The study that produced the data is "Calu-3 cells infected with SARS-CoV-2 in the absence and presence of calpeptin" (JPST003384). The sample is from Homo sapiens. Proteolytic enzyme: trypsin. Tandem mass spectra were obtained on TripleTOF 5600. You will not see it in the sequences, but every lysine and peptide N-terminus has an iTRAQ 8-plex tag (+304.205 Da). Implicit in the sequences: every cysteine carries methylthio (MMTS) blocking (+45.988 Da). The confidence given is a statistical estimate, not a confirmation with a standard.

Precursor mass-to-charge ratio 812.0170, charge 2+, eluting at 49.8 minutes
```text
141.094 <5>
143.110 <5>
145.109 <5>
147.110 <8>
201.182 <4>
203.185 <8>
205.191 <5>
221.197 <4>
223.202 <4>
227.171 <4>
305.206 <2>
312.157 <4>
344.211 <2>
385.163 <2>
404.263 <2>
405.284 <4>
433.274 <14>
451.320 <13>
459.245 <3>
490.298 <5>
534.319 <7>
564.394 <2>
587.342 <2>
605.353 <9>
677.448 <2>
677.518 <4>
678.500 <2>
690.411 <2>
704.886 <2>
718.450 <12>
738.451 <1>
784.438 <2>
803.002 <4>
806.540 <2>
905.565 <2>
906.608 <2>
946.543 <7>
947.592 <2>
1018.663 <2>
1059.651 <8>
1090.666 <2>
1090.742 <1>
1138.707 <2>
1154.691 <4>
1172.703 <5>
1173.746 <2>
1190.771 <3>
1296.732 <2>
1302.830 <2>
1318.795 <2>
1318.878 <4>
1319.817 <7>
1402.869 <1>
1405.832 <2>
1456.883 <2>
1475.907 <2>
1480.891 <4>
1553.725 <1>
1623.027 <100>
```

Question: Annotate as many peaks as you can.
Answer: y1 = 451.320 | y2 = 564.394 | y4 = 806.540 | y6 = 1018.663 | y8 = 1190.771 | b1 = 433.274 | b2 = 534.319 | b3 = 605.353 | b4 = 718.450 | b6 = 946.543 | b7 = 1059.651 | b8 = 1172.703 | y8-NH3 = 1173.746 | b3-H2O = 587.342 | b8-H2O = 1154.691 | a1 = 405.284 | parent-H2O++ = 803.002 | parent = 1623.027

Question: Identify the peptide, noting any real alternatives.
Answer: QTALVELLK 99%

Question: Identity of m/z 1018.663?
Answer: You are looking at y6 at m/z 1018.663, which corresponds to the last 6 residues (LVELLK), charge 1+.

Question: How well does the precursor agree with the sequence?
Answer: Against the calculated m/z of 812.0187, the error is -2.1 ppm.

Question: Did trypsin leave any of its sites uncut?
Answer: Count: 0.

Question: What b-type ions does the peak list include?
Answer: b1, b2, b3, b4, b6, b7 and b8.